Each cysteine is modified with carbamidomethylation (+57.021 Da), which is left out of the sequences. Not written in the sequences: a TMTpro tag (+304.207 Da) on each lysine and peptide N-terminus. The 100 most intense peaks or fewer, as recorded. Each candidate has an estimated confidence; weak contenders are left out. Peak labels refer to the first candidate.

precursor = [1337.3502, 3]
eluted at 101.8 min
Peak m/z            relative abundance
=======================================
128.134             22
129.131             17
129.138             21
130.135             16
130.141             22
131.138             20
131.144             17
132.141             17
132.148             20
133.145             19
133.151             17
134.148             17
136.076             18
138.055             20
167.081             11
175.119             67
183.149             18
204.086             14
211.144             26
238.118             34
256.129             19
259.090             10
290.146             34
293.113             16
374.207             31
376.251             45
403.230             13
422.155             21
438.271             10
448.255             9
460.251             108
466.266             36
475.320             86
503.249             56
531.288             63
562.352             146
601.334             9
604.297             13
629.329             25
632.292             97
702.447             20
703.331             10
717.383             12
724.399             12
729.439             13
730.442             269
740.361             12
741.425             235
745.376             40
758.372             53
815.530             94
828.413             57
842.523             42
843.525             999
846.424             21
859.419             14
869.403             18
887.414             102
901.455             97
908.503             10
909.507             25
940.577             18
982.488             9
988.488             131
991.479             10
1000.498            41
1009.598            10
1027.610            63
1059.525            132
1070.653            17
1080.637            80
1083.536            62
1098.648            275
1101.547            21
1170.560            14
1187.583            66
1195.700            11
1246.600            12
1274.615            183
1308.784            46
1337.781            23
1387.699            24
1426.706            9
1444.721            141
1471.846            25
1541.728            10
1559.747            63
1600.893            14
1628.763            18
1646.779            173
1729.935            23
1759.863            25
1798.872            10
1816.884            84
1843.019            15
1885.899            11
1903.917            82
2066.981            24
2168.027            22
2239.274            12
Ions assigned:
m/z 843.525: b6
m/z 1098.648: b9
m/z 730.442: b5
m/z 741.425: y7
m/z 1274.615: y12
m/z 1646.779: y16
m/z 562.352: b3
m/z 1444.721: y14
m/z 1059.525: y10
m/z 988.488: y9
m/z 460.251: y4
m/z 632.292: int(PLYEE)
m/z 901.455: y8
m/z 815.530: a6
m/z 475.320: b2
m/z 1816.884: y18
m/z 1903.917: y19
m/z 1080.637: b9-H2O
m/z 175.119: y1
m/z 1187.583: y11
m/z 1027.610: b8
m/z 1559.747: y15
m/z 531.288: y5
m/z 503.249: int(PLYE)
m/z 1308.784: b11
m/z 376.251: b1
m/z 745.376: int(PLYEEI)
m/z 466.266: int(PAIPS)
m/z 238.118: int(SPA-H2O)
m/z 290.146: y2
m/z 374.207: int(PLY)
m/z 211.144: int(IP)
m/z 629.329: int(PSAPLY)
m/z 1471.846: b12
m/z 1759.863: y17
m/z 1387.699: y13
m/z 2066.981: y20
m/z 1729.935: b14
m/z 128.134: tag reporter
m/z 2168.027: y21
m/z 130.141: tag reporter
m/z 129.138: tag reporter
m/z 422.155: int(YEE)
m/z 132.148: tag reporter
m/z 702.447: a5
m/z 131.138: tag reporter
m/z 256.129: int(SPA)
m/z 133.145: tag reporter
m/z 183.149: int(IP-CO)
m/z 1628.763: y16-H2O
m/z 136.076: imm Y
m/z 940.577: b7
m/z 132.141: tag reporter
m/z 1070.653: a9
m/z 129.131: tag reporter
m/z 134.148: tag reporter
m/z 133.151: tag reporter
m/z 131.144: tag reporter
m/z 130.135: tag reporter
m/z 293.113: int(YE)
m/z 1843.019: b15
m/z 1170.560: y11-NH3
m/z 1600.893: b13
m/z 403.230: y3
m/z 724.399: y7-NH3
m/z 1885.899: y19-H2O
m/z 1195.700: b10
m/z 1009.598: b8-H2O
m/z 259.090: int(EE)
m/z 1798.872: y18-H2O
m/z 1541.728: y15-H2O
m/z 1426.706: y14-H2O
Leading candidate: AVSPAIPSAPLYEEITYSGISDGLSQASCPLAGLDR
Confidence: 99%
PTMs: only the fixed ones
Theoretical neutral mass: 4009.0315 Da
Error: -0.7 ppm
Bonds covered: 33 of 35
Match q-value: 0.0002
Protein match: E3 ubiquitin-protein ligase MGRN1 (Mgrn1, Q5XIQ4)
Taxon: Rattus norvegicus
Observed mass: 4009.029 Da

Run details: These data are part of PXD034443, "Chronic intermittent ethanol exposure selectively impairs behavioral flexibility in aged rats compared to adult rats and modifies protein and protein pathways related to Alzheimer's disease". This one is from Rattus norvegicus. The proteins underwent trypsin digestion. MS/MS acquired on Q Exactive HF.